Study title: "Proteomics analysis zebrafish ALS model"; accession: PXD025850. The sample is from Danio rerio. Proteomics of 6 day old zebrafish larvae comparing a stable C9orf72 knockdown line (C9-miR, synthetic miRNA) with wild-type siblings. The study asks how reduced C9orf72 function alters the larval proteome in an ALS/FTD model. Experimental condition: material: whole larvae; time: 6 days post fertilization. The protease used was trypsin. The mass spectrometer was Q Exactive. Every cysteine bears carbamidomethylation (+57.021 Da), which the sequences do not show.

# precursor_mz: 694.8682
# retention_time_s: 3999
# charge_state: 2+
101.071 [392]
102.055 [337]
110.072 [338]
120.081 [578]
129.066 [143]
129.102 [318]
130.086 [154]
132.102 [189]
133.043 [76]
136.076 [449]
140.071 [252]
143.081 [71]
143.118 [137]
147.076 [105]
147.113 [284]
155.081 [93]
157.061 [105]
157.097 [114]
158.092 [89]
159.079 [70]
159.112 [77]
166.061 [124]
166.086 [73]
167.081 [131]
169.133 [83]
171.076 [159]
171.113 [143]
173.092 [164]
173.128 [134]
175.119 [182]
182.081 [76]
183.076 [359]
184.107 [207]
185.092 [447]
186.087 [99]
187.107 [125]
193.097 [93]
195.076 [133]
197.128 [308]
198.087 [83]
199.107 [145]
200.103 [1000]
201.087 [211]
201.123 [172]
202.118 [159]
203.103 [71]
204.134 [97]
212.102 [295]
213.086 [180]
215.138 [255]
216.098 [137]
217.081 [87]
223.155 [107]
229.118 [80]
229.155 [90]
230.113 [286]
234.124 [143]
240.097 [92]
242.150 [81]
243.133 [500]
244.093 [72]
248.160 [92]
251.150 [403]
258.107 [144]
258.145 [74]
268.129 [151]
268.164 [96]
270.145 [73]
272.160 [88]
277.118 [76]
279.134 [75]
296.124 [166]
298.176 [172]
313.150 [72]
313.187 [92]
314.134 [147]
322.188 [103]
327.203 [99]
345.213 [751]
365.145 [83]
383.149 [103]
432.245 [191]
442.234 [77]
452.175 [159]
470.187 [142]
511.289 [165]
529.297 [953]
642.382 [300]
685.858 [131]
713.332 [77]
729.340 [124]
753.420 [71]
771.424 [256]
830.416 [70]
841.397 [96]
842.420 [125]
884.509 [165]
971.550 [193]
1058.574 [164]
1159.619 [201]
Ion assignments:
m/z 101.071: a1
m/z 102.055: immonium E
m/z 129.102: y1-H2O
m/z 130.086: y1-NH3
m/z 147.113: y1
m/z 202.118: a2
m/z 212.102: b2-H2O
m/z 213.086: b2-NH3
m/z 230.113: b2
m/z 248.160: y2
m/z 298.176: int LPS
m/z 313.150: b3-H2O
m/z 314.134: b3-NH3
m/z 327.203: y3-H2O
m/z 345.213: y3
m/z 432.245: y4
m/z 511.289: y5-H2O
m/z 529.297: y5
m/z 642.382: y6
m/z 685.858: precursor-H2O++
m/z 729.340: b7-H2O
m/z 753.420: y7-H2O
m/z 771.424: y7
m/z 842.420: b8-H2O
m/z 884.509: y8
m/z 1058.574: y10
m/z 1159.619: y11
Call: QTTSSLELPSPTK 0.99
PTMs: none
Matched intensity: 36%
Bonds covered: 10 of 12
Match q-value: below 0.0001
Source protein: Titin isoform X1 (ttn.1, A0AC58GHJ4)
Taxon: Danio rerio
Neutral mass: 1387.722 Da